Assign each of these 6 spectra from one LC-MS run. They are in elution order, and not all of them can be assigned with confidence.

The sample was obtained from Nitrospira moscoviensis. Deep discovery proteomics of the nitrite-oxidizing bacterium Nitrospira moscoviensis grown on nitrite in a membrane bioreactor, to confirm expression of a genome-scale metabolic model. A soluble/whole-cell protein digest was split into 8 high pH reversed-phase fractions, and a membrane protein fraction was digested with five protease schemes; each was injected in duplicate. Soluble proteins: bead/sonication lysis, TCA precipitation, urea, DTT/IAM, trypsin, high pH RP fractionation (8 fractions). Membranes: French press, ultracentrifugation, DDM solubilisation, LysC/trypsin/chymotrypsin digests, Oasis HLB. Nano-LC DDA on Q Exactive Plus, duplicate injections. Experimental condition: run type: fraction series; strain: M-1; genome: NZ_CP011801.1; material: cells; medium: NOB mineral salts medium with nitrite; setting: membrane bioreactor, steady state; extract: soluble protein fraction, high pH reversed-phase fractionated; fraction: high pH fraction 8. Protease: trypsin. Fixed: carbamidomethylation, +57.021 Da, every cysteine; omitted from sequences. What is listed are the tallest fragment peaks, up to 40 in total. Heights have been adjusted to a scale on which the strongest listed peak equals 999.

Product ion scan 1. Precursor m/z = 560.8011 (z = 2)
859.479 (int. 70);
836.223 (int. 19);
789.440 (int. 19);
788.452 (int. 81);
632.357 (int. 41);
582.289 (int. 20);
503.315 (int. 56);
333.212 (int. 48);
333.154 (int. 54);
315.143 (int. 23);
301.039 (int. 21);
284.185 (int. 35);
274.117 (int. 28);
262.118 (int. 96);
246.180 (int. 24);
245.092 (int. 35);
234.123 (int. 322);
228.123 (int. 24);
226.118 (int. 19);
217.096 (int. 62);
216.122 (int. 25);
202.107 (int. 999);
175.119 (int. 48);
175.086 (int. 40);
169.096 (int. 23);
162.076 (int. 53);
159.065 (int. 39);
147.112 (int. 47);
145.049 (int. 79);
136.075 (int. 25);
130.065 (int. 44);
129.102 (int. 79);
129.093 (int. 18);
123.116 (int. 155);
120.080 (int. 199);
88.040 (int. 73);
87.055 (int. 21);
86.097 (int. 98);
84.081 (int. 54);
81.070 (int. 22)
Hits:
1) AFGGGTEVVVKG | toss-up, 40%
Peak labels:
84.081 K-17 immonium
120.080 F immonium
315.143 b(4)-18
333.154 b(4)
788.452 y(8)

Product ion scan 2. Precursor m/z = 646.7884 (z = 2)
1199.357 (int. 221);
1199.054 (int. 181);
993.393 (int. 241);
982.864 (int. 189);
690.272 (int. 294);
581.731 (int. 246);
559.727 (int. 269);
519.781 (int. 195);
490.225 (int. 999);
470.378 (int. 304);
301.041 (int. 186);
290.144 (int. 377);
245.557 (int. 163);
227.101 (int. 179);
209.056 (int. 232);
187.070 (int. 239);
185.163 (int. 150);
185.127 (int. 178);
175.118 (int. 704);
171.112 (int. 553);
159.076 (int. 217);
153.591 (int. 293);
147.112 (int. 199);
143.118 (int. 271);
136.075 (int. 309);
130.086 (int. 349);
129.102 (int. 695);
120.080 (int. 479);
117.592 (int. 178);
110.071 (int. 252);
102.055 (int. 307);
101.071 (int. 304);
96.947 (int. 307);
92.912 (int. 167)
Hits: unassigned

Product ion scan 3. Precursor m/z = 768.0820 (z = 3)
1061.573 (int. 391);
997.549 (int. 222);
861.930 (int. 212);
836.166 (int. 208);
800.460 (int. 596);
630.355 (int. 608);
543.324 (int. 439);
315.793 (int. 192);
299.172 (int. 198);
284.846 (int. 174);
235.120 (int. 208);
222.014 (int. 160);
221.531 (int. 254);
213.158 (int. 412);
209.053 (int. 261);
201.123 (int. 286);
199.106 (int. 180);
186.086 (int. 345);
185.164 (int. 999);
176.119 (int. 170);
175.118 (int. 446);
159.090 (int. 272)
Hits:
1) TKGVAVISAEDAVNFGLSGPTLR | toss-up, 60%
Peak labels:
175.118 y(1)
543.324 y(5)
630.355 y(6)
800.460 y(8)
1061.573 y(10)

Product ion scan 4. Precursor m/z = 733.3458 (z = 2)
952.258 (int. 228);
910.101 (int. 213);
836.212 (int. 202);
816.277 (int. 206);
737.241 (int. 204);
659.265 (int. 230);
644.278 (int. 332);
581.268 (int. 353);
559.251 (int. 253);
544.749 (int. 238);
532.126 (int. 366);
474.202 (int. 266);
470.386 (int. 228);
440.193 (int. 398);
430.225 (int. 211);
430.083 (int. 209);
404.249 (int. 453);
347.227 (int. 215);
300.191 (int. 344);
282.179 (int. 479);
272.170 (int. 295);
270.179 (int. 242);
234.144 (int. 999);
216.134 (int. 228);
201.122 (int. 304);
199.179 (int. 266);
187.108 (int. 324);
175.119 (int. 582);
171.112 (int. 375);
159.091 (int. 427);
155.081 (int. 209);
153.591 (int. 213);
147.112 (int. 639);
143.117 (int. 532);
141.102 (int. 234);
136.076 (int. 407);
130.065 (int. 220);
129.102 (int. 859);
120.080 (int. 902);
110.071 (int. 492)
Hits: no reliable match

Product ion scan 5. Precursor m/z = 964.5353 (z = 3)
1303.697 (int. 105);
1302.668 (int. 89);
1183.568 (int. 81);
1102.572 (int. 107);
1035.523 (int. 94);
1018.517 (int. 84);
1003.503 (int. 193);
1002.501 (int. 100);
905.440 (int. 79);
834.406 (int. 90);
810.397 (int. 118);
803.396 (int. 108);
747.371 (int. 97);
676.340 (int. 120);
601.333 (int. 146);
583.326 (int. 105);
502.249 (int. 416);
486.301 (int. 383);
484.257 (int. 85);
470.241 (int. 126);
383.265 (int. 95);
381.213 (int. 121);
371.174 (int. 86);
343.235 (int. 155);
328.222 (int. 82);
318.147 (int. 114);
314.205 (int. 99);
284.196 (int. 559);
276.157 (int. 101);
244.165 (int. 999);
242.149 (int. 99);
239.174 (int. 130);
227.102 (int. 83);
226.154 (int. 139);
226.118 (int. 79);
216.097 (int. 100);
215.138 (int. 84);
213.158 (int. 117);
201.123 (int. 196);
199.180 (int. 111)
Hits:
1) GLLVSMVLGPLHEAAFSQEELTILVPK | toss-up, 60%
Peak labels:
226.154 y(2)-18
244.165 y(2)
284.196 b(3)
318.147 internal-VSM
328.222 internal-LTI
343.235 y(3)
383.265 b(4)
583.326 b(6)-18
601.333 b(6)
1102.572 b(21)-18^2

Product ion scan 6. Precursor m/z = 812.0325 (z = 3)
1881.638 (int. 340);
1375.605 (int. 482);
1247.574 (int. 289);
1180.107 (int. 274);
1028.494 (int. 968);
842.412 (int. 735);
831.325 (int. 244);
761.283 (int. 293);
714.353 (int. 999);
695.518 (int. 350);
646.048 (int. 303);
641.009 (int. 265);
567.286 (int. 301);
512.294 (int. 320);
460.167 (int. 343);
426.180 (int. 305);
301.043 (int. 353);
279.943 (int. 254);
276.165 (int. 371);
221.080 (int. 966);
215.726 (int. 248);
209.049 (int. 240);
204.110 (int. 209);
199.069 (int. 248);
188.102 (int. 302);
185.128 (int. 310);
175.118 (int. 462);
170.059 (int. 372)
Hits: unassigned
Some peaks fit a peptide that may have been co-isolated: NTEDWANLIESMWQFQYTR, 3+, precursor 811.36. Ions: y(1) 175.118, y(2) 276.165, b(4) 460.167, y(4) 567.286, y(5) 714.353, b(7) 831.325, y(6) 842.412, y(7) 1028.494, y(10) 1375.605